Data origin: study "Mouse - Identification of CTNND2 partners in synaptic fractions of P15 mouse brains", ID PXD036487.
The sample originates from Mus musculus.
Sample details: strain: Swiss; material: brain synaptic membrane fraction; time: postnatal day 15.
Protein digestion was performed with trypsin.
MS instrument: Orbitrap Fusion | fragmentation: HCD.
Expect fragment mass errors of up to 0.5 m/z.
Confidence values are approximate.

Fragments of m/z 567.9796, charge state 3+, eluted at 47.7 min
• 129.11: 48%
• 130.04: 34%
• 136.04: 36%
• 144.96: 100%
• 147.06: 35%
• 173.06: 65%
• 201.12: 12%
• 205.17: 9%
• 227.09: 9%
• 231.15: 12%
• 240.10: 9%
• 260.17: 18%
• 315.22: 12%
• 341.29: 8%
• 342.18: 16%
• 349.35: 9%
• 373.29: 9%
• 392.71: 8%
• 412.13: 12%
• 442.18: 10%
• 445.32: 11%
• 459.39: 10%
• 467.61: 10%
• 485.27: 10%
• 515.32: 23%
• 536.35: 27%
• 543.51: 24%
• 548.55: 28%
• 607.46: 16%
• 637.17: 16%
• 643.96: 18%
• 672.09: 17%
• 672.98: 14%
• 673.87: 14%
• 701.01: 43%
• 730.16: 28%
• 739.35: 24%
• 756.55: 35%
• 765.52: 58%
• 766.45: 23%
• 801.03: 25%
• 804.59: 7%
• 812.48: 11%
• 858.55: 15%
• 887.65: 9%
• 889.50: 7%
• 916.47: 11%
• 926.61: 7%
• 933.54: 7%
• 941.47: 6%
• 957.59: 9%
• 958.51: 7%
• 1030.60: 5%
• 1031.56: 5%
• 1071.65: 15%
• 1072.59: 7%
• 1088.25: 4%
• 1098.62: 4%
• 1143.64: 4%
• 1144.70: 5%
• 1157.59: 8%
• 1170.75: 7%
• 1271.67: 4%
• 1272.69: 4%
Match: TAEETVNVKEVEIIK (0.99)
Theoretical neutral mass: 1700.9196 Da; Precursor mass error: -1.6 ppm; Share of listed intensity explained: 49%; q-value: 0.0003; Protein: WD repeat-containing protein 47 (Wdr47, Q8CGF6); Position in protein: 2-16; Organism: Mus musculus; Neutral mass: 1700.917 Da; Residues whose order the peaks leave open: K9-E12
Peaks accounted for:
• 129.11: 48% <y1-H2O>
• 130.04: 34% <none>
• 136.04: 36% <none>
• 144.96: 100% <a2>
• 147.06: 35% <y1>
• 173.06: 65% <b2>
• 201.12: 12% <none>
• 205.17: 9% <none>
• 227.09: 9% <none>
• 231.15: 12% <none>
• 240.10: 9% <none>
• 260.17: 18% <y2>
• 315.22: 12% <none>
• 341.29: 8% <none>
• 342.18: 16% <none>
• 349.35: 9% <none>
• 373.29: 9% <y3>
• 392.71: 8% <none>
• 412.13: 12% <none>
• 442.18: 10% <none>
• 445.32: 11% <none>
• 459.39: 10% <none>
• 467.61: 10% <y12^3+>
• 485.27: 10% <y4-NH3>
• 515.32: 23% <none>
• 536.35: 27% <y9^2+>
• 543.51: 24% <none>
• 548.55: 28% <none>
• 607.46: 16% <none>
• 637.17: 16% <none>
• 643.96: 18% <none>
• 672.09: 17% <none>
• 672.98: 14% <none>
• 673.87: 14% <none>
• 701.01: 43% <y12^2+>
• 730.16: 28% <none>
• 739.35: 24% <none>
• 756.55: 35% <y13-H2O^2+>
• 765.52: 58% <y13^2+>
• 766.45: 23% <none>
• 801.03: 25% <y14^2+>
• 804.59: 7% <none>
• 812.48: 11% <none>
• 858.55: 15% <y7>
• 887.65: 9% <none>
• 889.50: 7% <none>
• 916.47: 11% <none>
• 926.61: 7% <none>
• 933.54: 7% <none>
• 941.47: 6% <none>
• 957.59: 9% <y8>
• 958.51: 7% <y8 iso1>
• 1030.60: 5% <none>
• 1031.56: 5% <none>
• 1071.65: 15% <y9>
• 1072.59: 7% <y9 iso1>
• 1088.25: 4% <none>
• 1098.62: 4% <none>
• 1143.64: 4% <none>
• 1144.70: 5% <none>
• 1157.59: 8% <none>
• 1170.75: 7% <y10>
• 1271.67: 4% <y11>
• 1272.69: 4% <none>